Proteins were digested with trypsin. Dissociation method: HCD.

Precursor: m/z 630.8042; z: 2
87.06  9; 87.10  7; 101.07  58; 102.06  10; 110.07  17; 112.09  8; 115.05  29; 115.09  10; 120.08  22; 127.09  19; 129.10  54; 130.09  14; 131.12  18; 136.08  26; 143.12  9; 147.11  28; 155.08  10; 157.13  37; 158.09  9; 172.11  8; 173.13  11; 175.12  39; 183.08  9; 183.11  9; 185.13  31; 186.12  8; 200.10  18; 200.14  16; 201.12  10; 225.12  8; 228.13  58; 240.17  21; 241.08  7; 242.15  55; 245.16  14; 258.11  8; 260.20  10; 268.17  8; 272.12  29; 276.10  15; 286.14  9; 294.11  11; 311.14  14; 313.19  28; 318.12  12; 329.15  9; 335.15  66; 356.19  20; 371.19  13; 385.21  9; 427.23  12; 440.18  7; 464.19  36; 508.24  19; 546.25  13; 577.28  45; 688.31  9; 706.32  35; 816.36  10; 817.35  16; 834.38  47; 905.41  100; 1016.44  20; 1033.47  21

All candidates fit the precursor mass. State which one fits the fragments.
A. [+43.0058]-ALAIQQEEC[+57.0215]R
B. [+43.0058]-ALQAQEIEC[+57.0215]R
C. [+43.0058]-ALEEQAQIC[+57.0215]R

Candidate B.

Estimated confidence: 0.99
Fragment assignments:
a1 87.06
imm Q 101.07
imm E 102.06
imm R-NH3 112.09
b1 115.05
y1-NH3 158.09
int(QA-CO) 172.11
y1 175.12
int(QA) 200.10
a2 200.14
b2 228.13
int(LQ) 242.15
int(QE) 258.11
int(AQE-H2O) 311.14
int(LQA) 313.19
y2-NH3 318.12
int(AQE) 329.15
y2 335.15
b3 356.19
int(QEI) 371.19
b4 427.23
y3 464.19
y8-H2O++ 508.24
y4 577.28
y5-H2O 688.31
y5 706.32
y6-NH3 817.35
y6 834.38
y7 905.41
y8-NH3 1016.44
y8 1033.47